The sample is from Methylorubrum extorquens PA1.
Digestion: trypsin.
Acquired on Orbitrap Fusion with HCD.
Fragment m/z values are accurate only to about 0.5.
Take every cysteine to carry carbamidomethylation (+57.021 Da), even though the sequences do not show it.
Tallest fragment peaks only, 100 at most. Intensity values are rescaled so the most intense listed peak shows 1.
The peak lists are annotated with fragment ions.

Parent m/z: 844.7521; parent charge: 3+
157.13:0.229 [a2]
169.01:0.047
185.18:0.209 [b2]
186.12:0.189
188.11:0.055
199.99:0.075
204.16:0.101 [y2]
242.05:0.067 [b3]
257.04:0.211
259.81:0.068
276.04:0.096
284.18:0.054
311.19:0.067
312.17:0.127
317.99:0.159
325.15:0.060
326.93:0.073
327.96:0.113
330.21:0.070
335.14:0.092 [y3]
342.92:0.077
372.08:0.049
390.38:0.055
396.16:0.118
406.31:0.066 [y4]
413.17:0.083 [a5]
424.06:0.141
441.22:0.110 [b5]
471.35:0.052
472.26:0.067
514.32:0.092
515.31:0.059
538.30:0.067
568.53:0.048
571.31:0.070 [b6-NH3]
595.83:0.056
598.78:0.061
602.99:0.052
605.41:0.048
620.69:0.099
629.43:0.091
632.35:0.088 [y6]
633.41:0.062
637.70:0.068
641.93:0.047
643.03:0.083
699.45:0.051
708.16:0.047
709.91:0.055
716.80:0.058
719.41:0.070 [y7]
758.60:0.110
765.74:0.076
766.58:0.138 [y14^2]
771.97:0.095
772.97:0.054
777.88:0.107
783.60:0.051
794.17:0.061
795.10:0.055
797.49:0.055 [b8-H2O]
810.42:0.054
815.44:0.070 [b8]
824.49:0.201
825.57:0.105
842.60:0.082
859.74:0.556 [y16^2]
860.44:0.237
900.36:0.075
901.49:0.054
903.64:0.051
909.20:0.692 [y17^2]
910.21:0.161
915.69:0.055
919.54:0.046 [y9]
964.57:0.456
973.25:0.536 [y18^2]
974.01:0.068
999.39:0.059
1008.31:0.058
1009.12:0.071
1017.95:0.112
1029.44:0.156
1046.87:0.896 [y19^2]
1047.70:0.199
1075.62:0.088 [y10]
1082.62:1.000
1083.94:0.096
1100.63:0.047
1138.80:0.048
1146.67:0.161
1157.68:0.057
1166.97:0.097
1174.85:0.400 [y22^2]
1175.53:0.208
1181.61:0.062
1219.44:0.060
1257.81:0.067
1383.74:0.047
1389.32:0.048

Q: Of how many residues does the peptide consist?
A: Residue count: 24.

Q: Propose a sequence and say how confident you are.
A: ALGQAFQVADDILDREASPEAMGK - 99%

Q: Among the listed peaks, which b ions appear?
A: b2, b3, b5 and b8.

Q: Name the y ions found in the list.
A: y2, y3, y4, y6, y7, y9, y10, y14, y16, y17, y18, y19 and y22.

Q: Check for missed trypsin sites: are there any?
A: 1 left uncut: after R15.